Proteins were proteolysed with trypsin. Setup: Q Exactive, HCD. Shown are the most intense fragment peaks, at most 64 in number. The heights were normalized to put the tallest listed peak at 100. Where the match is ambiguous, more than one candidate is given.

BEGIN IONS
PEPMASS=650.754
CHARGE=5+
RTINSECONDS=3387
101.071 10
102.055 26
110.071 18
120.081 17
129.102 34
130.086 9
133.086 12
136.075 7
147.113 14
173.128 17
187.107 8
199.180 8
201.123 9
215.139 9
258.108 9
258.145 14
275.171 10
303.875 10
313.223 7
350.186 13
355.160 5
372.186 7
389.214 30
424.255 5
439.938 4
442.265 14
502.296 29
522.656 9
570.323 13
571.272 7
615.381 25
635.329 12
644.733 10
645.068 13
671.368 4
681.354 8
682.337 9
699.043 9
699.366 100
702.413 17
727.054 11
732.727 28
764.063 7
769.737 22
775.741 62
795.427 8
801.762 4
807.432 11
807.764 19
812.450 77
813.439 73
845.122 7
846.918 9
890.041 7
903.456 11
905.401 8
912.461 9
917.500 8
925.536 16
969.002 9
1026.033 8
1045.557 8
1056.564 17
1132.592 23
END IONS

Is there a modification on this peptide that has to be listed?
Negative.

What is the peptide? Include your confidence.
KLAEQELIETSERVQLLHSQNTSLINQK
Match probability: 99%

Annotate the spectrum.
* 101.07 = imm Q
* 102.06 = imm E
* 110.07 = imm H
* 129.10 = y1-H2O
* 130.09 = y1-NH3
* 147.11 = y1
* 173.13 = int(SL-CO)
* 201.12 = int(SL)
* 258.11 = int(EQ)
* 258.15 = y2-NH3
* 275.17 = y2
* 313.22 = b3
* 350.19 = b6^2
* 372.19 = y3-NH3
* 389.21 = y3
* 424.26 = b4-H2O
* 442.27 = b4
* 502.30 = y4
* 570.32 = b5
* 615.38 = y5
* 635.33 = y11^2
* 671.37 = a6
* 681.35 = b6-H2O
* 682.34 = b6-NH3
* 699.04 = y18^3
* 699.37 = b6
* 702.41 = y6
* 732.73 = y19^3
* 775.74 = y20^3
* 795.43 = b7-NH3
* 812.45 = b7
* 813.44 = y21^3
* 917.50 = y8
* 925.54 = b8
* 1045.56 = y9
* 1132.59 = y10

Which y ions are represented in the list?
y1, y2, y3, y4, y5, y6, y8, y9, y10, y11, y18, y19, y20 and y21.

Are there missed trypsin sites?
2, on the C-terminal side of K1 and R13.

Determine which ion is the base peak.
Ion b6 is the peak at m/z 699.366: the first 6 residues (KLAEQE), charge 1+.